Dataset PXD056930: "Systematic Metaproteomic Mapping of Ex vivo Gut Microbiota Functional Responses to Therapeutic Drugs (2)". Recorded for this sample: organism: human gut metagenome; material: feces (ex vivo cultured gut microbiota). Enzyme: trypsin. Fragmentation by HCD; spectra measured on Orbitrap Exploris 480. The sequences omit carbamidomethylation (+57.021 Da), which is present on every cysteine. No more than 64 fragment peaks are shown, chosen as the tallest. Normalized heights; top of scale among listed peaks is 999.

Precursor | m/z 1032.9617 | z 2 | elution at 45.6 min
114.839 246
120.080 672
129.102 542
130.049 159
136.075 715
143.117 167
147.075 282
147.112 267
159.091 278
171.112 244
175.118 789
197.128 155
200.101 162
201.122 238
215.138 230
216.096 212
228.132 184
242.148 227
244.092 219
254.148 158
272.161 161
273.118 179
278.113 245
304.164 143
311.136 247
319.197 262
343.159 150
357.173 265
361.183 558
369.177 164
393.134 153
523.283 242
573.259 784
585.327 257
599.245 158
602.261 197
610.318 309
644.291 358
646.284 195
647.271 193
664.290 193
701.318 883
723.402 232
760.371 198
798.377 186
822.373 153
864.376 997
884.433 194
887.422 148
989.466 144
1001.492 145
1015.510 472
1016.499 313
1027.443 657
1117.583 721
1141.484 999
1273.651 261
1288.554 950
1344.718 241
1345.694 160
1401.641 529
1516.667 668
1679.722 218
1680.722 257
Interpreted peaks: 175.12 = y1, 361.18 = y3, 573.26 = y5, 644.29 = y6, 701.32 = y7, 864.38 = y8, 1027.44 = y9, 1141.48 = y10, 1288.55 = y11, 1401.64 = y12, 1516.67 = y13, 1679.72 = y14, 171.11 = b2, 272.16 = b3, 664.29 = b6, 273.12 = y2-NH3, 254.15 = b3-H2O, 369.18 = b4-NH3, 646.28 = b6-H2O, 647.27 = b6-NH3, 143.12 = a2, 216.10 = int(TN), 278.11 = int(NY), 120.08 = F immonium, 136.08 = Y immonium, 1680.72 = y14 M+1
Sequence: LGTNYDLFNYYGAPDADR (prob. 0.90)
Calculated mass: 2063.9225 Da
Precursor error: -6.6 ppm
Explained intensity: 57%
Bonds covered: 14 of 17
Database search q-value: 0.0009
Observed mass: 2063.909 Da
Residues the ladder does not order: L1-G2, P14-D15, A16-D17